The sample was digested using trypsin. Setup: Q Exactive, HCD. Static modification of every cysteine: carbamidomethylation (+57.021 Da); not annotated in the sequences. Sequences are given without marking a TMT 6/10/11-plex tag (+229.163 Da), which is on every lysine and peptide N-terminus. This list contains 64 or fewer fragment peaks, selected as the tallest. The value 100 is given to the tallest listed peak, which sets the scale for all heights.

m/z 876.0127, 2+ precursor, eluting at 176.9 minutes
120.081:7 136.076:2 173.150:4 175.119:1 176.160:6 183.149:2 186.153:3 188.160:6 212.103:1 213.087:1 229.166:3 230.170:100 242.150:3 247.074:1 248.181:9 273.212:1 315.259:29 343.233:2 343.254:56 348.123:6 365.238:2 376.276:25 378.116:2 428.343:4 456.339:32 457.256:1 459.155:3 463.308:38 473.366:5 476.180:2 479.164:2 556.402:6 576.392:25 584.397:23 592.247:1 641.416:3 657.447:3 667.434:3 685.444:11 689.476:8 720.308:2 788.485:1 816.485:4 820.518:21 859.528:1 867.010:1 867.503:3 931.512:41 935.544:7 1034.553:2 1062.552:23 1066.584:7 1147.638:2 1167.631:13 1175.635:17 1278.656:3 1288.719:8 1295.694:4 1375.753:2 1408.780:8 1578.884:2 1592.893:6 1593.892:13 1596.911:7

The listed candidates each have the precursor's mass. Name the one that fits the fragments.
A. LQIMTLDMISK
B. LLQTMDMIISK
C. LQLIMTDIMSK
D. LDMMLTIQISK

B.

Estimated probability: 0.99
Matched peaks: 376.276 y1, 463.308 y2, 576.392 y3, 689.476 y4, 820.518 y5, 935.544 y6, 1066.584 y7, 1167.631 y8, 1295.694 y9, 1408.780 y10, 343.254 b1, 456.339 b2, 584.397 b3, 685.444 b4, 816.485 b5, 931.512 b6, 1062.552 b7, 1175.635 b8, 1288.719 b9, 1375.753 b10, 1278.656 y9-NH3, 667.434 b4-H2O, 315.259 a1, 428.343 a2, 556.402 a3, 657.447 a4, 788.485 a5, 1034.553 a7, 1147.638 a8, 867.010 p-H2O²⁺, 867.503 p-NH3²⁺, 242.150 LQ internal, 247.074 MD internal, 348.123 TMD internal, 378.116 MDM internal, 476.180 QTMD internal, 479.164 TMDM internal, 230.170 whole tag